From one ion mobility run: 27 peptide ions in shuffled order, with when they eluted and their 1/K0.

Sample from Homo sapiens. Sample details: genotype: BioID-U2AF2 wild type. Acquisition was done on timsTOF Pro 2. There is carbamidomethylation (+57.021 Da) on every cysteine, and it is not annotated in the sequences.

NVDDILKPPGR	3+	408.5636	53.6	0.828
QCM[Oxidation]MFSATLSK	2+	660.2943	53.7	0.984
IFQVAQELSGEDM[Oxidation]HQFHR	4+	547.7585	59.3	0.835
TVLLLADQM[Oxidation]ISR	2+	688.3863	67.1	0.999
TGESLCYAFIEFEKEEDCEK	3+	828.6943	81.0	1.020
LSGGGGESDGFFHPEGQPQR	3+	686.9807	49.2	0.933
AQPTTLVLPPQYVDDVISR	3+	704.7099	88.3	0.888
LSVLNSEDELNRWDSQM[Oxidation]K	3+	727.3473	66.3	0.930
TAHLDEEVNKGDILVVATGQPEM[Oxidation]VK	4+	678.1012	63.3	1.001
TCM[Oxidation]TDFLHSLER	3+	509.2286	60.1	0.824
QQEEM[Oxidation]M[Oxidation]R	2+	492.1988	9.2	0.820
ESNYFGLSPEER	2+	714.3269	59.6	1.007
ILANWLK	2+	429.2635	63.0	0.808
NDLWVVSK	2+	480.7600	57.1	0.822
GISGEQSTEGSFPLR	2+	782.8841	56.2	1.025
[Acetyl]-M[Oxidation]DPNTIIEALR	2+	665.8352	85.5	0.976
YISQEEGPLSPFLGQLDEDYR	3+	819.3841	95.0	0.952
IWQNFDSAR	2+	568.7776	50.8	0.930
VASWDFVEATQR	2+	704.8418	67.1	0.999
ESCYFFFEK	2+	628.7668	72.2	0.950
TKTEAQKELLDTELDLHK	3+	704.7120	51.7	0.969
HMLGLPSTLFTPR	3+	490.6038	76.2	0.858
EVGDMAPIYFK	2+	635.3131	69.5	0.953
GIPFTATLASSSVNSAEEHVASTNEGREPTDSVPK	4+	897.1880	70.8	1.063
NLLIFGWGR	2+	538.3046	87.5	0.872
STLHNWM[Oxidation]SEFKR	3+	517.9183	41.6	0.834
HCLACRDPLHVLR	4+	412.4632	43.7	0.795